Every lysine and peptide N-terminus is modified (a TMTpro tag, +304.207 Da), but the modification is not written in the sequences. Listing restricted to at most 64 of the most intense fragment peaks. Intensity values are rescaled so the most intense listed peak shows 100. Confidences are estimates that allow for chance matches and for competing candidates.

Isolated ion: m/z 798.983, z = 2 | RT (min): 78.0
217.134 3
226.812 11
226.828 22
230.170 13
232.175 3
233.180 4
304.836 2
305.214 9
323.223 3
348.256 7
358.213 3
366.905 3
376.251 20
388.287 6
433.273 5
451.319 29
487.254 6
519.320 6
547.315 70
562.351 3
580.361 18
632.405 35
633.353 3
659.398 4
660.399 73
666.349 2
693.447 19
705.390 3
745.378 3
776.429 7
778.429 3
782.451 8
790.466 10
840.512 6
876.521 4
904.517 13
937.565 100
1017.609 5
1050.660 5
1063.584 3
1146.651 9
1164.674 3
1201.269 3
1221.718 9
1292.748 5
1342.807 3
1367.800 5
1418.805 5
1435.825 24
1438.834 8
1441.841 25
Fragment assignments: 451.319 y1 +K, 580.361 y2 +E, 693.447 y3 +L, 840.512 y4 +F, 937.565 y5 +P, 1050.660 y6 +I, 1221.718 y8 +GN, 376.251 b1 +A, 433.273 b2 +G, 547.315 b3 +N, 660.399 b4 +I, 904.517 b6 +PF, 1017.609 b7 +L, 1146.651 b8 +E, 562.351 y2-18, 348.256 a1, 519.320 a3, 632.405 a4, 876.521 a6, 790.466 prec-17^2, 358.213 internal IPF, 487.254 internal PFLE, 305.214 intact tag
Rank 1: AGNIPFLEK - very strong
Matched intensity: 71% | Bonds covered: 8 of 8 | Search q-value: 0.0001 | Measured neutral mass: 1595.951 Da | Residues the ladder does not order: none

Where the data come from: The sample comes from Bdellovibrio bacteriovorus HD100. Sample conditions: strain: HD100 and K-12 MG1655; material: cell pellet; genotype: wild type; medium: Ca/HEPES buffer. Enzyme used for proteolysis: trypsin. Analysis was carried out on Orbitrap Fusion Lumos.